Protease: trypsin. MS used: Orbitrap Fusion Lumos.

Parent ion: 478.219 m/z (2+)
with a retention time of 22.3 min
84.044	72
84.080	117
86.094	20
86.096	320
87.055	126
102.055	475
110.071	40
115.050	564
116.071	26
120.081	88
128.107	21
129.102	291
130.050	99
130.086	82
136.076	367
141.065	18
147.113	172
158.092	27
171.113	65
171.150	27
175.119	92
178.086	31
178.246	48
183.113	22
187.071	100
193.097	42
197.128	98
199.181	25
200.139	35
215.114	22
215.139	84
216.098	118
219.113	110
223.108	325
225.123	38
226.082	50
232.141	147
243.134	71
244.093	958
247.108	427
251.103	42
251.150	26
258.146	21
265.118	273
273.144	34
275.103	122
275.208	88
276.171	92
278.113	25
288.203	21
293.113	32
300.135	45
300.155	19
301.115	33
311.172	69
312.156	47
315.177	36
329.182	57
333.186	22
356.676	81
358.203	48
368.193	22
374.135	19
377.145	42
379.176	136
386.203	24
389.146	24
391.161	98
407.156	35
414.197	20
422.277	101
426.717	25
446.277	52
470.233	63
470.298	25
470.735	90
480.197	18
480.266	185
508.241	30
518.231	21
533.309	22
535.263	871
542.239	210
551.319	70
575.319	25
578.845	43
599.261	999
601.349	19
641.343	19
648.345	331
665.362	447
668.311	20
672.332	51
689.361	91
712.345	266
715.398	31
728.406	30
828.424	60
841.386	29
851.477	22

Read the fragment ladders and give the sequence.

The precursor is at m/z 478.219, its charge is 2+, and its neutral mass is 954.423 Da.

y series (read from the C-terminus; start 19.018, water plus a proton):
y1 175.119: +156.101 = R
y2 232.141: +57.022 = G
y3 379.176: +147.035 = M(+15.99)
y4 542.239: +163.063 = Y
y5 599.261: +57.022 = G
y6 712.345: +113.084 = L/I
y7 841.386: +129.041 = E
Subtracting the last y ion from MH+: 114.04 = maybe N, or G + G

b-ion ladder, read starting at the N-terminus, from a single proton (1.007):
b 115.050: +114.043 = maybe N, or G + G
b 244.093: +129.043 = E
b 414.197: +170.104 = possibly A + V, or G + L/I (order not shown)

These steps get as far as <gap 114.043>ELGYM[Oxidation]GR, leaving the gaps open. Mass does not tell L from I, so L stands for either.

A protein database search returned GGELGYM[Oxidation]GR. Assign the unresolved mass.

114.043 Da is GG, whose residues add up to 114.043.
The whole peptide comes to 954.423 Da, against 954.423 measured.

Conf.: 99%
Annotation:
m/z 599.261: y5
m/z 244.093: b3
m/z 535.263: y5-CH4SO
m/z 115.050: b2
m/z 102.055: immonium E
m/z 136.076: immonium Y
m/z 648.345: y6-CH4SO
m/z 86.096: immonium L/I
m/z 712.345: y6
m/z 542.239: y4
m/z 232.141: y2
m/z 379.176: y3
m/z 87.055: a2
m/z 216.098: a3
m/z 175.119: y1
m/z 356.676: y6++
m/z 84.044: immonium E-H2O
m/z 226.082: b3-H2O
m/z 300.135: y5++
m/z 315.177: y3-CH4SO
m/z 841.386: y7
m/z 158.092: y1-NH3
m/z 386.203: a5
m/z 215.114: y2-NH3
m/z 414.197: b5
m/z 300.155: internal GEL